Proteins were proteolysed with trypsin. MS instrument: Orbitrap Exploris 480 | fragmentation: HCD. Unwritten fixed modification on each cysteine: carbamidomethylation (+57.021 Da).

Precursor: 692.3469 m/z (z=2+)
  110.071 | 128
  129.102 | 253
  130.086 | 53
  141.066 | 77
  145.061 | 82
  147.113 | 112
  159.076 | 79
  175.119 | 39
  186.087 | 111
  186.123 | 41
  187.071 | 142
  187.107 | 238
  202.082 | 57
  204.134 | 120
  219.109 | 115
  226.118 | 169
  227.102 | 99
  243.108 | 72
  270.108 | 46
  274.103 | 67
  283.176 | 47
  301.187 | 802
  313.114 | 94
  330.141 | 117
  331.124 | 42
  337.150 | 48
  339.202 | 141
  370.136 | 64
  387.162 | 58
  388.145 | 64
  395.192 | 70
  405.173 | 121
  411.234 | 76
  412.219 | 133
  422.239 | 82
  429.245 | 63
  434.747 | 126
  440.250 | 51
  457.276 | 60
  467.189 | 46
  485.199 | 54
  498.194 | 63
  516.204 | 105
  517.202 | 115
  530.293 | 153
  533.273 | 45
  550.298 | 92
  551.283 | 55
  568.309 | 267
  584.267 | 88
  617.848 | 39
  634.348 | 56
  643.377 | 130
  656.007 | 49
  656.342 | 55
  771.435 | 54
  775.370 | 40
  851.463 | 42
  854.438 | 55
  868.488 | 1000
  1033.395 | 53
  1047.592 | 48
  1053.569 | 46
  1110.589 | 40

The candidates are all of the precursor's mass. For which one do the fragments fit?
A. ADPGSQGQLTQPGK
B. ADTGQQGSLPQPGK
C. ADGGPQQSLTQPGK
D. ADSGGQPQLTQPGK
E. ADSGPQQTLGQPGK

Which one? D, ADSGGQPQLTQPGK. Matched b and y ions stand at 8 for A, 5 for B, 7 for C, 16 for D and 9 for E.

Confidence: almost certain
Ion assignments: 147.11 (y1); 204.13 (y2); 301.19 (y3); 429.25 (y4); 530.29 (y5); 643.38 (y6); 771.44 (y7); 868.49 (y8); 434.75 (y8++); 1053.57 (y10); 1110.59 (y11); 187.07 (b2); 274.10 (b3); 331.12 (b4); 388.15 (b5); 516.20 (b6); 129.10 (y1-H2O); 130.09 (y1-NH3); 186.12 (y2-H2O); 187.11 (y2-NH3); 283.18 (y3-H2O); 411.23 (y4-H2O); 412.22 (y4-NH3); 851.46 (y8-NH3); 313.11 (b4-H2O); 370.14 (b5-H2O); 498.19 (b6-H2O); 159.08 (a2); 145.06 (SG internal); 186.09 (GQ internal); 202.08 (SGG internal); 226.12 (QP internal); 243.11 (GGQ internal); 330.14 (SGGQ internal); 339.20 (PQL internal); 440.25 (PQLT internal); 568.31 (PQLTQ internal)